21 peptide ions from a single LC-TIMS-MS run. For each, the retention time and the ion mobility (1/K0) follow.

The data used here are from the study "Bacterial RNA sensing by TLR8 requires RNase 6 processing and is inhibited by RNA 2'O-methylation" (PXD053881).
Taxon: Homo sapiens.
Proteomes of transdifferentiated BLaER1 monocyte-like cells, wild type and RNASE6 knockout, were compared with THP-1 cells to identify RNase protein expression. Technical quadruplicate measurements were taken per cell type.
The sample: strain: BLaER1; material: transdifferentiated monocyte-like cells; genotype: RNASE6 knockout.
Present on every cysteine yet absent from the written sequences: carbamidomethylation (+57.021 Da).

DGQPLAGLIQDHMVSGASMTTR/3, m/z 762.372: 73.7 min, 1/K0 0.919
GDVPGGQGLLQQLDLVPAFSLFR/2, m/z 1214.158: 95.2 min, 1/K0 1.293
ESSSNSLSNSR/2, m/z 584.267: 4.5 min, 1/K0 0.865
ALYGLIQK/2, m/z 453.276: 44.2 min, 1/K0 0.796
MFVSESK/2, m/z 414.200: 12.9 min, 1/K0 0.761
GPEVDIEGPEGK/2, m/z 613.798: 29.7 min, 1/K0 0.878
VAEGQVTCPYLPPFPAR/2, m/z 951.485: 70.0 min, 1/K0 1.113
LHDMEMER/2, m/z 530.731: 10.3 min, 1/K0 0.855
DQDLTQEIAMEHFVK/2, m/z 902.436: 67.1 min, 1/K0 1.111
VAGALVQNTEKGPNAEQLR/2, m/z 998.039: 31.2 min, 1/K0 1.218
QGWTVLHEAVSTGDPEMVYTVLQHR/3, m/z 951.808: 80.6 min, 1/K0 1.062
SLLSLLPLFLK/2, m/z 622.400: 95.2 min, 1/K0 0.930
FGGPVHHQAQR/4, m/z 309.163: 2.9 min, 1/K0 0.685
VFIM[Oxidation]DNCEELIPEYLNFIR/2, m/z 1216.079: 92.9 min, 1/K0 1.276
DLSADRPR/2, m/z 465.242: 7.7 min, 1/K0 0.807
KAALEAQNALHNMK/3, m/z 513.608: 16.9 min, 1/K0 0.837
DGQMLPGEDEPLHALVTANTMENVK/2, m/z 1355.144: 76.9 min, 1/K0 1.360
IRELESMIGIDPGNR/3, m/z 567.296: 60.2 min, 1/K0 0.793
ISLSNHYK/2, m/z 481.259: 11.1 min, 1/K0 0.832
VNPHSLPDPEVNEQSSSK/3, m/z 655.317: 25.6 min, 1/K0 0.845
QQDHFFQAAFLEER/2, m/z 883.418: 65.1 min, 1/K0 1.084